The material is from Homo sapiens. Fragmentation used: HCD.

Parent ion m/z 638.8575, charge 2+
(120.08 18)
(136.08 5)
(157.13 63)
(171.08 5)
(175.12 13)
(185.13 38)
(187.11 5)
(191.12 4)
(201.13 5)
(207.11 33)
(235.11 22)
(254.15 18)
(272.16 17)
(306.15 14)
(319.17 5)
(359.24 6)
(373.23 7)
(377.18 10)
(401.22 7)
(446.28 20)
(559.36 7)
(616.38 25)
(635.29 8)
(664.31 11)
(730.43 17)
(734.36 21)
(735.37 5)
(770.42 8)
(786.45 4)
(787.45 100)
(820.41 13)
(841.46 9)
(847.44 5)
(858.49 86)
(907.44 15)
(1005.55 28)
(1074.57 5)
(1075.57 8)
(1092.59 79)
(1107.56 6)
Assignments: 120.08 -> imm(F), 157.13 -> a2, 175.12 -> y1, 185.13 -> b2, 201.13 -> internal-IS, 207.11 -> internal-SF-28, 235.11 -> internal-SF, 254.15 -> b3-18, 272.16 -> b3, 306.15 -> internal-SFA, 359.24 -> y3, 401.22 -> b4-18, 446.28 -> y4, 559.36 -> y5, 616.38 -> y6, 730.43 -> y7, 770.42 -> y8-17, 787.45 -> y8, 841.46 -> y9-17, 858.49 -> y9, 1005.55 -> y10, 1074.57 -> y11-18, 1075.57 -> y11-17, 1092.59 -> y11
Peptide call: AISFAGNGLSALR (prob. 0.99)
Modified residues: none
Elemental formula: C56H93N17O17
Precursor error: +5.4 ppm
Intensity explained: 83%
Bond coverage: 10 of 12
Protein: Defensin alpha 5 (DEFA5, Q01523)
Residues: 43-55
Species: Homo sapiens